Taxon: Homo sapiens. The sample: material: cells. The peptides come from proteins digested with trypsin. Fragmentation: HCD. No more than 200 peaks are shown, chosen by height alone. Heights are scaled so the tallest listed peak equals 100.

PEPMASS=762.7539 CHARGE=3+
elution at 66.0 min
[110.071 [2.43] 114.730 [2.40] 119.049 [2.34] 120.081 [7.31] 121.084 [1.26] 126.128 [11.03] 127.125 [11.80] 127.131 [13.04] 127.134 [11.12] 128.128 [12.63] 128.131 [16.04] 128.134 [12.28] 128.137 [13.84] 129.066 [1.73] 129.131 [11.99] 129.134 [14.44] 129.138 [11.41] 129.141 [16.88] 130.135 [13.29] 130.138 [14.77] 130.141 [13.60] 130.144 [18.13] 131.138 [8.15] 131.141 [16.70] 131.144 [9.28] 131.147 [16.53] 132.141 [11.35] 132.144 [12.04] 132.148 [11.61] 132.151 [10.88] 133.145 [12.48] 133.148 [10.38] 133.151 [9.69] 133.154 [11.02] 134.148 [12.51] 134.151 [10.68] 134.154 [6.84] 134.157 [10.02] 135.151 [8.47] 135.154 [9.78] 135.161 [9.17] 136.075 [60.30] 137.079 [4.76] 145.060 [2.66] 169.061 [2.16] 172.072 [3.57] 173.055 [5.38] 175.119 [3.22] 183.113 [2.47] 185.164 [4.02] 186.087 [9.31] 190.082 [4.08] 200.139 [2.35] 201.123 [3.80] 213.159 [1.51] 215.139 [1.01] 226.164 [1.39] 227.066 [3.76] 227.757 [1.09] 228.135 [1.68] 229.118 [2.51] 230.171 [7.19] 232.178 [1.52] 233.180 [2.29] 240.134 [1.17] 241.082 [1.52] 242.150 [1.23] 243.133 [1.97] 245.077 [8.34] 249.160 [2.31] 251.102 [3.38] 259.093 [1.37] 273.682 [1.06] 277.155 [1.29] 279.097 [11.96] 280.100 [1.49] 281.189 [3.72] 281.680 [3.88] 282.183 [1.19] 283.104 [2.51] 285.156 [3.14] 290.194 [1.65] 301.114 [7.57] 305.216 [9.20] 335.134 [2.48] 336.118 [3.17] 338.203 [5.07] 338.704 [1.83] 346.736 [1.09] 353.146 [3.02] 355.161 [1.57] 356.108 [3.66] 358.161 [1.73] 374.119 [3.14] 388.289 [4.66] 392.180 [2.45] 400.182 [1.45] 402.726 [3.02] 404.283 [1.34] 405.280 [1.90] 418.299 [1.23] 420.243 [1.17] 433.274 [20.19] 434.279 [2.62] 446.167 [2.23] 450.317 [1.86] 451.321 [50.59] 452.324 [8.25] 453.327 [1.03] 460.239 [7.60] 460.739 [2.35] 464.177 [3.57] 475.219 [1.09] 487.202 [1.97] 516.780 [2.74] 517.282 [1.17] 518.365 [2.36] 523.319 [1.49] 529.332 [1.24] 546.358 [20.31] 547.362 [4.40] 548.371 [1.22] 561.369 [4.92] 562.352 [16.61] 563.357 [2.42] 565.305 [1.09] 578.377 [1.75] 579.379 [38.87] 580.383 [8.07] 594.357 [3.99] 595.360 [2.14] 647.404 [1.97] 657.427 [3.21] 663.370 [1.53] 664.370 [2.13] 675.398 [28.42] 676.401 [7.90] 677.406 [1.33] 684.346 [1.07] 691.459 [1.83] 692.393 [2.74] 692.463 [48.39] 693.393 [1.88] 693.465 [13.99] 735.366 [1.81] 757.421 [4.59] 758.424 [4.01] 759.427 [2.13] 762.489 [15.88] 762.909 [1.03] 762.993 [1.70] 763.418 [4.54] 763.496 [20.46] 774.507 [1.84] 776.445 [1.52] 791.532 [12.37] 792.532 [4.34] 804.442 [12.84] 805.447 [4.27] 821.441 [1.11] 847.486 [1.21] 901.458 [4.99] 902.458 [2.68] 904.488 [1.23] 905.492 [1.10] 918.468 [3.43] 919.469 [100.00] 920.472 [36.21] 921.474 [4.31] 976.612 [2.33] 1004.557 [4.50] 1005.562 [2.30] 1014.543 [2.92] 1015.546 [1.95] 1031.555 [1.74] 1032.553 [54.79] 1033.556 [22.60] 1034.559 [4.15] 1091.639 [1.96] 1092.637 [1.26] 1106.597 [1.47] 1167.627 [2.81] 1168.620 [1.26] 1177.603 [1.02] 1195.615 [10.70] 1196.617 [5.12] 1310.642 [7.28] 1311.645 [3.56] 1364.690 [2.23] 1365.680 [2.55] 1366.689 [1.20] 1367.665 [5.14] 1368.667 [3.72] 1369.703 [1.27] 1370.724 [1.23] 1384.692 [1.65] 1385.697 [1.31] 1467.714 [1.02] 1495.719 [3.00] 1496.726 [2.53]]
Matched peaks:
| m/z | ion |
|---|---|
| 919.469 | b5 |
| 136.075 | imm(Y) |
| 1032.553 | b6 |
| 451.321 | y1 |
| 692.463 | y3 |
| 579.379 | y2 |
| 920.472 | b5 iso1 |
| 675.398 | b3 |
| 1033.556 | b6 iso1 |
| 546.358 | b2 |
| 433.274 | b1 |
| 130.144 | reporter ion |
| 129.141 | reporter ion |
| 131.141 | reporter ion |
| 562.352 | y2-NH3 |
| 131.147 | reporter ion |
| 128.131 | reporter ion |
| 130.138 | reporter ion |
| 129.134 | reporter ion |
| 693.465 | y3 iso1 |
| 128.137 | reporter ion |
| 130.141 | reporter ion |
| 130.135 | reporter ion |
| 127.131 | reporter ion |
| 804.442 | b4 |
| 128.128 | reporter ion |
| 134.148 | reporter ion |
| 133.145 | reporter ion |
| 791.532 | y4 |
| 128.134 | reporter ion |
| 132.144 | reporter ion |
| 129.131 | reporter ion |
| 279.097 | internal-YD |
| 127.125 | reporter ion |
| 132.148 | reporter ion |
| 129.138 | reporter ion |
| 132.141 | reporter ion |
| 127.134 | reporter ion |
| 126.128 | reporter ion |
| 133.154 | reporter ion |
| 132.151 | reporter ion |
| 1195.615 | b7 |
| 134.151 | reporter ion |
| 133.148 | reporter ion |
| 134.157 | reporter ion |
| 135.154 | reporter ion |
| 133.151 | reporter ion |
| 186.087 | internal-GQ |
| 131.144 | reporter ion |
| 305.216 | tag ion |
| 135.161 | reporter ion |
| 135.151 | reporter ion |
| 245.077 | internal-ED |
| 452.324 | y1 iso1 |
| 131.138 | reporter ion |
| 580.383 | y2 iso1 |
| 676.401 | b3 iso1 |
| 301.114 | internal-DGQ |
| 1310.642 | b8 |
| 134.154 | reporter ion |
| 173.055 | internal-DG |
| 1367.665 | b9 |
| 1196.617 | b7 iso1 |
| 901.458 | b5-H2O |
| 561.369 | y2-H2O |
| 137.079 | imm(Y) iso1 |
| 1004.557 | a6 |
| 547.362 | b2 iso1 |
| 792.532 | y4 iso1 |
| 921.474 | b5 iso2 |
| 805.447 | b4 iso1 |
| 1034.559 | b6 iso2 |
| 185.164 | internal-VL-CO |
| 281.680 | y2-NH3(2+) |
| 201.123 | internal-DL-CO |
| 227.066 | internal-ED-H2O |
| 1368.667 | b9 iso1 |
| 356.108 | internal-EED-H2O |
| 464.177 | internal-YDGQ |
| 1311.645 | b8 iso1 |
| 251.102 | internal-YD-CO |
| 336.118 | internal-YDG |
| 285.156 | internal-GQV |
| 374.119 | internal-EED |
| 1495.719 | b10 |
| 1014.543 | b6-H2O |
| 1167.627 | a7 |
| 902.458 | b5-H2O iso1 |
| 145.060 | internal-DG-CO |
| 434.279 | b1 iso1 |
| 1496.726 | b10 iso1 |
| 229.118 | internal-DL |
| 392.180 | internal-DLY |
| 563.357 | y2-NH3 iso1 |
| 518.365 | a2 |
| 200.139 | internal-QV-CO |
| 976.612 | y6 |
| 249.160 | internal-LY-CO |
| 1005.562 | a6 iso1 |
| 243.133 | internal-LE |
| 487.202 | internal-LEED |
| 647.404 | a3 |
| 1091.639 | y7 |
| 1015.546 | b6-H2O iso1 |
| 405.280 | a1 |
| 774.507 | y4-NH3 |
| 358.161 | internal-EDL |
| 228.135 | internal-QV |
| 290.194 | y2(2+) |
| 776.445 | a4 |
| 241.082 | internal-EE-H2O |
| 213.159 | internal-VL |
| 280.100 | internal-YD iso1 |
| 400.182 | internal-DGQV |
| 226.164 | y1(2+) |
| 259.093 | internal-EE |
| 677.406 | b3 iso2 |
| 277.155 | internal-LY |
| 1168.620 | a7 iso1 |
| 1092.637 | y7 iso1 |
| 529.332 | b2-NH3 |
| 242.150 | internal-LQ |
| 282.183 | y2-NH3(2+) iso1 |
| 346.736 | y3(2+) |
| 453.327 | y1 iso2 |
| 1177.603 | b7-H2O |
| 215.139 | internal-LE-CO |
Ranking:
1. [+304.2071]-QLEEDLYDGQVLQK[+304.2071] | confident
PTMs: a TMTpro tag on the N-terminus and a TMTpro tag on K14
Formula: C89[13C]14H166N20[15N]4O33
Calculated monoisotopic mass: 2285.2400 Da
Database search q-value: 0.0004
From protein: Beta-parvin (PARVB, Q9HBI1)
Species: Homo sapiens
Order taken from the database: none